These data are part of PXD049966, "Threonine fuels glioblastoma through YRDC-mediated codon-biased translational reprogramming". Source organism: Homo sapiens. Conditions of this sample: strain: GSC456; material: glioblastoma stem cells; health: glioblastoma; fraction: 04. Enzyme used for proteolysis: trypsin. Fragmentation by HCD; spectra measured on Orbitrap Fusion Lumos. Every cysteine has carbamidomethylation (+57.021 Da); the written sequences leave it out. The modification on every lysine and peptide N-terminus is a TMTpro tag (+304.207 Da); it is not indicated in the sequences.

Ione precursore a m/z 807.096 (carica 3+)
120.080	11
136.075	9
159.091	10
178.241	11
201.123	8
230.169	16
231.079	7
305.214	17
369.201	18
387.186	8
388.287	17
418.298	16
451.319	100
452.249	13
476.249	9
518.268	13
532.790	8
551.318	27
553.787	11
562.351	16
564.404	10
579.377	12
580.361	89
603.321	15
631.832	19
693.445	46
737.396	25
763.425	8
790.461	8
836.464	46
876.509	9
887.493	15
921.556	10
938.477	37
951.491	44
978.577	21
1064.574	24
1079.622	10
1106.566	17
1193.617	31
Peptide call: M[Oxidation]VWVDLEM[Oxidation]TGLDIEK
Confidence in the match: confident
Backbone bonds with an ion: 13 of 14
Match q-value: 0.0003
Organism: Homo sapiens
Neutral mass: 2418.266 Da
Order not shown by the fragments: L11-D12
Fragment matches: {"451.319": "y1", "580.361": "y2", "693.445": "y3", "921.556": "y5", "978.577": "y6", "1079.622": "y7", "452.249": "b1", "551.318": "b2", "737.396": "b3", "836.464": "b4", "951.491": "b5", "1064.574": "b6", "1193.617": "b7", "562.351": "y2-18", "790.461": "y4-18", "887.493": "b5-64", "387.186": "int(TGLD)", "159.091": "imm W", "305.214": "intact tag"}